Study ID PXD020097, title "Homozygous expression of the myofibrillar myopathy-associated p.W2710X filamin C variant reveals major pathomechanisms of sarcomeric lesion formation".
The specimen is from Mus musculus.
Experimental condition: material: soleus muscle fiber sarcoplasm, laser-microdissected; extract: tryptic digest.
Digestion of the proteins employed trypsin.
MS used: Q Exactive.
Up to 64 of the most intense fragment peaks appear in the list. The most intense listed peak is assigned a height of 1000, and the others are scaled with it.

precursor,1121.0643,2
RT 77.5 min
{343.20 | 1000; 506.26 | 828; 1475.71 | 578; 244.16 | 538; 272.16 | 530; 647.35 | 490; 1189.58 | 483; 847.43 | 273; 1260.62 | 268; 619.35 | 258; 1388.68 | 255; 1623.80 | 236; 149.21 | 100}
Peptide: [Carbamidomethyl]-TLAYLFSGAAAAAEAESGGGGGKK
Confidence: possible
Precursor neutral mass: 2240.114 Da
Identified fragments:
{343.20 | 1000 b3; 506.26 | 828 b4; 1475.71 | 578 y18; 244.16 | 538 a2; 272.16 | 530 b2; 647.35 | 490 y8; 1189.58 | 483 y14; 847.43 | 273 y10; 1260.62 | 268 y15; 619.35 | 258 b5; 1388.68 | 255 y17; 1623.80 | 236 ?; 149.21 | 100 ?}